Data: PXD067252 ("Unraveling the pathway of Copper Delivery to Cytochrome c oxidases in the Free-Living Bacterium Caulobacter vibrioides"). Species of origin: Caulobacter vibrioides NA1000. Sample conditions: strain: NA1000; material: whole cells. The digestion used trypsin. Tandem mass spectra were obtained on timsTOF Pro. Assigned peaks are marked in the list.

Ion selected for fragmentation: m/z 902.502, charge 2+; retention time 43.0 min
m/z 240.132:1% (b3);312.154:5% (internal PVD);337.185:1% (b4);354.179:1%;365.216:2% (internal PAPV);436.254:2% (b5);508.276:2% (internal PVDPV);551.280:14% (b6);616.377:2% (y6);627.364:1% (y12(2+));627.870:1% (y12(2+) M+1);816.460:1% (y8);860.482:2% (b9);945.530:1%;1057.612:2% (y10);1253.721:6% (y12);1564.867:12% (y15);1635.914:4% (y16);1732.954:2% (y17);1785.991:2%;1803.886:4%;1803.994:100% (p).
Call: APAPVDPVLQAEGVATLR (99%)
Mods: none
Molecular formula: C80H134N22O25
Theoretical neutral mass: 1802.9890 Da
Bond coverage: 10 of 17
Peptide ends: one end was not made by the enzyme
Order taken from the database: P7-V8, A11-E12, G13-R18